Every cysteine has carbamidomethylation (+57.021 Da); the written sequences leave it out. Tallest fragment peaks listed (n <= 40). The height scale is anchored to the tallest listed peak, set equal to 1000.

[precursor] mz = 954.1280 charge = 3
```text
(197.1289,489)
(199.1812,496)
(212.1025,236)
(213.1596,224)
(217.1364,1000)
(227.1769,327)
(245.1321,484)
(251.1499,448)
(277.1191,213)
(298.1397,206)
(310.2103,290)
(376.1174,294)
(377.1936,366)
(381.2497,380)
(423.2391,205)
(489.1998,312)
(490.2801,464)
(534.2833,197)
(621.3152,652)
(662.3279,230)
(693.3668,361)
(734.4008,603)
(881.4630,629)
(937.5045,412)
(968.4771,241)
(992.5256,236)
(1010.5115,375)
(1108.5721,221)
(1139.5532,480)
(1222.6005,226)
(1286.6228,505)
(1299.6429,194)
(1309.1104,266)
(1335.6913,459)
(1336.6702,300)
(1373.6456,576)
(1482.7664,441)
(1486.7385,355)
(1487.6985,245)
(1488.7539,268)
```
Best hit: IMEDLDTNADKQLSFEEFIMLMAR - secure, 99%
Chemical formula: C124H198N30O41S3 | Calculated mass: 2859.3493 Da | Source protein: Protein S100-A9 (S100A9, P06702) | Taxon: Homo sapiens
Matched peaks:
```text
(197.1289,489) = ?
(199.1812,496) = ?
(212.1025,236) = ?
(213.1596,224) = ?
(217.1364,1000) = a2
(227.1769,327) = ?
(245.1321,484) = b2
(251.1499,448) = ?
(277.1191,213) = int(FE)
(298.1397,206) = ?
(310.2103,290) = ?
(376.1174,294) = int(MED)
(377.1936,366) = y3
(381.2497,380) = ?
(423.2391,205) = ?
(489.1998,312) = b4
(490.2801,464) = y4
(534.2833,197) = ?
(621.3152,652) = y5
(662.3279,230) = ?
(693.3668,361) = ?
(734.4008,603) = y6
(881.4630,629) = y7
(937.5045,412) = ?
(968.4771,241) = ?
(992.5256,236) = ?
(1010.5115,375) = y8
(1108.5721,221) = ?
(1139.5532,480) = y9
(1222.6005,226) = ?
(1286.6228,505) = y10
(1299.6429,194) = ?
(1309.1104,266) = ?
(1335.6913,459) = ?
(1336.6702,300) = ?
(1373.6456,576) = y11
(1482.7664,441) = ?
(1486.7385,355) = y12
(1487.6985,245) = b13
(1488.7539,268) = ?
```

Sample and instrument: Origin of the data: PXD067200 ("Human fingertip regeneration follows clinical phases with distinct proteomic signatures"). The sample material stems from Homo sapiens. Recorded for this sample: material: wound fluid; clinical group: fingertip amputation wound; treatment: silicone finger cap. Proteolysis was carried out with trypsin. The instrument used was Q Exactive HF.